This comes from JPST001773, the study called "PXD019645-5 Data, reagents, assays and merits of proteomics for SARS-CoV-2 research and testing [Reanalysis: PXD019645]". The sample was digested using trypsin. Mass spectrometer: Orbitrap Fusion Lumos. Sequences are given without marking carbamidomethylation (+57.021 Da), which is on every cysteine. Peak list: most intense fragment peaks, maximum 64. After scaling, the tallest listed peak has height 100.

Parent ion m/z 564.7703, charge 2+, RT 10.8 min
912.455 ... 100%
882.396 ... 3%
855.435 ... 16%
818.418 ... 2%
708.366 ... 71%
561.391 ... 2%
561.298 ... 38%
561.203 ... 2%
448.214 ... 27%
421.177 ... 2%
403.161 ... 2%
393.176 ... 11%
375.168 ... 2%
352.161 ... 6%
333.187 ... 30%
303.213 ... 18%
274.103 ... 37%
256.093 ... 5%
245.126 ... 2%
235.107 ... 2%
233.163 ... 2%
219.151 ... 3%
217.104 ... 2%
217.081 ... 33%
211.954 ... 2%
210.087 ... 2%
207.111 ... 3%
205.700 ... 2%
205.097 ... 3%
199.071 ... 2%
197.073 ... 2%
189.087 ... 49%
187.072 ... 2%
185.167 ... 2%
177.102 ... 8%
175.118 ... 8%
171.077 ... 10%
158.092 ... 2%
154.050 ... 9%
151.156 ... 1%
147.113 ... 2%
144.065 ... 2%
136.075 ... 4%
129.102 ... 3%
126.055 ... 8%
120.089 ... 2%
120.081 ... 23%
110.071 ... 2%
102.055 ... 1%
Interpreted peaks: y1 at 175.118 | y3 at 333.187 | y4 at 448.214 | y5 at 561.298 | y6 at 708.366 | y7 at 855.435 | y8 at 912.455 | b2 at 217.081 | b3 at 274.103 | y1-NH3 at 158.092 | y2-NH3 at 245.126 | b2-H2O at 199.071 | b3-H2O at 256.093 | b4-H2O at 403.161 | a2 at 189.087 | int GF-CO at 177.102 | int EG at 187.072 | int GF at 205.097 | imm E at 102.055 | imm F at 120.081
ID: SEGFFLDASR, 0.99
Monoisotopic mass: 1127.5247 Da
Mass error: +1.2 ppm
Intensity explained: 80%
Bonds covered: 7 of 9
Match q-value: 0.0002
Neutral mass: 1127.526 Da